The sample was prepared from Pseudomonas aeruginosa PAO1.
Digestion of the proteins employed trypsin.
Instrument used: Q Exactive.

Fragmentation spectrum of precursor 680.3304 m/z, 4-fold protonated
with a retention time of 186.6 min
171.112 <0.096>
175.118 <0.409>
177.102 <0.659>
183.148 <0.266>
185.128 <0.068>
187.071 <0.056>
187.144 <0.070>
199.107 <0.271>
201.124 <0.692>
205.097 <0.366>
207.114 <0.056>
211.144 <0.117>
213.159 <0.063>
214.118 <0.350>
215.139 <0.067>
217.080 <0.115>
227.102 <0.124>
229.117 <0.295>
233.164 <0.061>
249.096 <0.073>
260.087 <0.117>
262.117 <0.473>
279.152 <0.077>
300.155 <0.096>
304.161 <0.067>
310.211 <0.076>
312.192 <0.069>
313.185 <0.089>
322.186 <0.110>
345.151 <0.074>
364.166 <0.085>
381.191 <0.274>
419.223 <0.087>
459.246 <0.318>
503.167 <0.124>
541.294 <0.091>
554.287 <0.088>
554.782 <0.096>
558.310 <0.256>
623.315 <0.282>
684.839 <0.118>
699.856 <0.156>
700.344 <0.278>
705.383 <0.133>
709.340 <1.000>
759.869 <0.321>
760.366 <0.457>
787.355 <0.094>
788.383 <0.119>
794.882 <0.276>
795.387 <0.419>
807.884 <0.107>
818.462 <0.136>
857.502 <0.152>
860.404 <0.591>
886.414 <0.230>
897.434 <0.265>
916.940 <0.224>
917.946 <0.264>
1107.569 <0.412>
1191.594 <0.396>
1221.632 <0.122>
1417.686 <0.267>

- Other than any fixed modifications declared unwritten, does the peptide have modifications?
  Nope.

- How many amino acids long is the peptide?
  The peptide is 24 residues long.

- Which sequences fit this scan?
  1) SGDSETPLVLMGYFNPIHHYGVER	near certain, 99%

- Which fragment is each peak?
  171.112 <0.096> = n/a
175.118 <0.409> = y1
177.102 <0.659> = n/a
183.148 <0.266> = n/a
185.128 <0.068> = n/a
187.071 <0.056> = n/a
187.144 <0.070> = n/a
199.107 <0.271> = n/a
201.124 <0.692> = n/a
205.097 <0.366> = n/a
207.114 <0.056> = n/a
211.144 <0.117> = n/a
213.159 <0.063> = n/a
214.118 <0.350> = n/a
215.139 <0.067> = n/a
217.080 <0.115> = n/a
227.102 <0.124> = n/a
229.117 <0.295> = n/a
233.164 <0.061> = n/a
249.096 <0.073> = n/a
260.087 <0.117> = b3
262.117 <0.473> = n/a
279.152 <0.077> = n/a
300.155 <0.096> = n/a
304.161 <0.067> = y2
310.211 <0.076> = internal PLV
312.192 <0.069> = internal TPL
313.185 <0.089> = n/a
322.186 <0.110> = n/a
345.151 <0.074> = n/a
364.166 <0.085> = n/a
381.191 <0.274> = n/a
419.223 <0.087> = n/a
459.246 <0.318> = n/a
503.167 <0.124> = n/a
541.294 <0.091> = n/a
554.287 <0.088> = y9++
554.782 <0.096> = n/a
558.310 <0.256> = n/a
623.315 <0.282> = y5
684.839 <0.118> = y11++
699.856 <0.156> = n/a
700.344 <0.278> = n/a
705.383 <0.133> = n/a
709.340 <1.000> = n/a
759.869 <0.321> = n/a
760.366 <0.457> = y6
787.355 <0.094> = b8
788.383 <0.119> = n/a
794.882 <0.276> = y13++
795.387 <0.419> = y13++ isotope
807.884 <0.107> = n/a
818.462 <0.136> = n/a
857.502 <0.152> = n/a
860.404 <0.591> = y14++
886.414 <0.230> = b9
897.434 <0.265> = y7
916.940 <0.224> = y15++
917.946 <0.264> = n/a
1107.569 <0.412> = y9
1191.594 <0.396> = n/a
1221.632 <0.122> = n/a
1417.686 <0.267> = n/a

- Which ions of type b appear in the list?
  b3, b8 and b9.

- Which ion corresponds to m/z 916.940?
  It is y15++ at m/z 916.940: the last 15 residues (LMGYFNPIHHYGVER), charge 2+.